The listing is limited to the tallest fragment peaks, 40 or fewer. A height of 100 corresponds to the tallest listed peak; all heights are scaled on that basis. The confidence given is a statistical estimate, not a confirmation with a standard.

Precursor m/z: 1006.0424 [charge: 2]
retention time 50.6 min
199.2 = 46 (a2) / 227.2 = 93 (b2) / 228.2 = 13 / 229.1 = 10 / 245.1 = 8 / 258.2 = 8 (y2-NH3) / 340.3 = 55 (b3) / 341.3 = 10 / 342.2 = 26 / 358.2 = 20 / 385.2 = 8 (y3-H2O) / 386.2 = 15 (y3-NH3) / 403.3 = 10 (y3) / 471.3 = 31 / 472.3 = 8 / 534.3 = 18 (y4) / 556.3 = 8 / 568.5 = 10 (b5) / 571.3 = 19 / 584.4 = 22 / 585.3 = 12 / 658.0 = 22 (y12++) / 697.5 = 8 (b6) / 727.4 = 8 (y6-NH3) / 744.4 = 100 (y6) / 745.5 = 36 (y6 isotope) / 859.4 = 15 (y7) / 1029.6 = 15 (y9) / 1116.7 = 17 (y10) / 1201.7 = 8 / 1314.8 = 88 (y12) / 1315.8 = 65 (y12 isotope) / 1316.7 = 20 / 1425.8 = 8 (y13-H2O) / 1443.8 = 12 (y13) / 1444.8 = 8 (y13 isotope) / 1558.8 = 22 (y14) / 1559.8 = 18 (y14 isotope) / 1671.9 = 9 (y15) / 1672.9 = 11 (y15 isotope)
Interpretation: LIILDEPTSGLDPLMQQK
How sure: 99%
Competing matches: none close
Modified residues: none
Calculated monoisotopic mass: 2010.0707 Da
Precursor mass error: -0.2 ppm
Matched intensity: 77%
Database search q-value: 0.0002
Protein's organism: Ruminiclostridium cellulolyticum
Measured neutral mass: 2010.070 Da
Residues whose order the peaks leave open: P7-T8, G10-L11, P13-L14, Q16-K18

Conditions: The sample: organism: Ruminiclostridium cellulolyticum + Desulfovibrio vulgaris + Methanospirillum hungatei + Methanosaeta concilii; strain: H10 + Hildenborough + JF-1 + GP6; material: cells (quad-culture cell pellet); medium: modified VM medium with 10 g/L cellulose. Peptides were generated by digestion with trypsin. MS2 spectra: HCD, acquired on LTQ Orbitrap Elite. Fragments were measured at unit resolution, so match them within 0.5 m/z.